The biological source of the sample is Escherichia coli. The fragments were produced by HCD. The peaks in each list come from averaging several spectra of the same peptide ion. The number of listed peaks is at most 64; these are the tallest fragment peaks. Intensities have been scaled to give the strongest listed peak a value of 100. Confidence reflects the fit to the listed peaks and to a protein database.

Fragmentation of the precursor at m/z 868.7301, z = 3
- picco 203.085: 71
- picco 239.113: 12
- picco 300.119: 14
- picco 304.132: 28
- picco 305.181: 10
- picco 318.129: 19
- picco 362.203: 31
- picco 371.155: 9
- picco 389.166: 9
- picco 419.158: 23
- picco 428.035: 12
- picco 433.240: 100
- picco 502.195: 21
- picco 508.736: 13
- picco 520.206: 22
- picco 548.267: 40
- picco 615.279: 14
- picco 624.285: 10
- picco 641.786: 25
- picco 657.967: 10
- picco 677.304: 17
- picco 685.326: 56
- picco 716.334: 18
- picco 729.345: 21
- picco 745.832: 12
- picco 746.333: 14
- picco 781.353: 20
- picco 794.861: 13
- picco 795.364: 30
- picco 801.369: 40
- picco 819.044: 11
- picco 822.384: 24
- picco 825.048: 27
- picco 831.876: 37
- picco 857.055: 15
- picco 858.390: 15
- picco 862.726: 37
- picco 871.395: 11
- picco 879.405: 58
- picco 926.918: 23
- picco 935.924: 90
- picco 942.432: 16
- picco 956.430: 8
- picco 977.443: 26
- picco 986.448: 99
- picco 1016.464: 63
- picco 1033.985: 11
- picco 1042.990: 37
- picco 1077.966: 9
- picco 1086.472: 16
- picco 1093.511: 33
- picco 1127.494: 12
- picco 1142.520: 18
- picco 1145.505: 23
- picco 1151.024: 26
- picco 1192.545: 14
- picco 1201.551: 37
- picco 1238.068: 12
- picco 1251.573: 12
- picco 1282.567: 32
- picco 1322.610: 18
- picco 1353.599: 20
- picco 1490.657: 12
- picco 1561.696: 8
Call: MATDTLTHATAHAHEHGHHDAGGTK
Match probability: 0.99
Close rivals: none in contention
Share of listed intensity explained: 91%; Backbone bonds with an ion: 22 of 24; Protein: Cytochrome bo(3) ubiquinol oxidase subunit 3 (cyoC, P0ABJ3); Location: 1-25; Stretches of unproven order: G23-K25
Explained peaks: [(203.085, "b2"), (239.113, "TH internal"), (300.119, "TDT-H2O internal"), (304.132, "b3"), (305.181, "y3"), (318.129, "TDT internal"), (362.203, "y4"), (389.166, "ATDT internal"), (419.158, "b4"), (433.240, "y5"), (502.195, "b5-H2O"), (508.736, "y10++"), (520.206, "b5"), (548.267, "y6"), (615.279, "b6-H2O"), (641.786, "y12++"), (677.304, "y13++"), (685.326, "y7"), (716.334, "b7-H2O"), (745.832, "y14++"), (746.333, "y14++ isotope"), (781.353, "y15++"), (794.861, "b15++"), (801.369, "y23+++"), (822.384, "y8"), (825.048, "y24+++"), (831.876, "y16++"), (858.390, "y17-H2O++"), (862.726, "precursor-H2O+++"), (871.395, "b8"), (879.405, "y9"), (926.918, "y18-H2O++"), (935.924, "y18++"), (942.432, "b9"), (977.443, "y19-H2O++"), (986.448, "y19++"), (1016.464, "y10"), (1033.985, "y20-H2O++"), (1042.990, "y20++"), (1086.472, "b20++"), (1093.511, "y21++"), (1127.494, "y11-H2O"), (1142.520, "y22-NH3++"), (1145.505, "y11"), (1151.024, "y22++"), (1192.545, "y23-H2O++"), (1201.551, "y23++"), (1251.573, "b12"), (1282.567, "y12"), (1322.610, "b13"), (1353.599, "y13"), (1490.657, "y14"), (1561.696, "y15")]